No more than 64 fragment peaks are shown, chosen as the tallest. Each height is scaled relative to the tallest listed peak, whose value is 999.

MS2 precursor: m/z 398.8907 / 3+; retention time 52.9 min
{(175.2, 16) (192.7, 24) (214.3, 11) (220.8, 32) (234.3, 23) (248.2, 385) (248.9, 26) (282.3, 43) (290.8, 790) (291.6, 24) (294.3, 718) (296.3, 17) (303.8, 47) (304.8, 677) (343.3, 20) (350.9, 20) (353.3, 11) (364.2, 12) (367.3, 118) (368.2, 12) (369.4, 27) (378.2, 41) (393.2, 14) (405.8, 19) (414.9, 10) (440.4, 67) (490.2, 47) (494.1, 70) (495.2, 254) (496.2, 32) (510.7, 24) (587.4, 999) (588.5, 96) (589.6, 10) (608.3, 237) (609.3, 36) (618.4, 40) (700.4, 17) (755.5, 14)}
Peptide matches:
1. (tmt)-HQIPWER, firm
PTMs: a TMT 6/10/11-plex tag on the N-terminus
Calculated mass: 1193.6508 Da
Precursor error: -0.5 ppm
Bond coverage: 5 of 6
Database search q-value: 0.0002
Neutral mass: 1193.650 Da
Order not fixed by the main ion series: W5-E6
Labelled peaks: 490.2 (y3 +WER) | 587.4 (y4 +P) | 294.3 (y4 2+) | 367.3 (b1 +(tmt)-H) | 495.2 (b2 +Q) | 248.2 (b2 2+) | 608.3 (b3 +I) | 304.8 (b3 2+) | 510.7 (b6 2+ +PWE) | 368.2 (b1 isotope) | 496.2 (b2 isotope) | 588.5 (y4 isotope) | 609.3 (b3 isotope)

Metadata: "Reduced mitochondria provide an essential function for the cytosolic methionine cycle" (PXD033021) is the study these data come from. The sample was sourced from Paratrimastix pyriformis. Recorded for this sample: material: cells; tmt channels: differential centrifugation subcellular fractions (LOPIT). The digesting enzyme was trypsin. Measured on Orbitrap Fusion (CID). Fragments were measured at unit resolution, so match them within 0.5 m/z.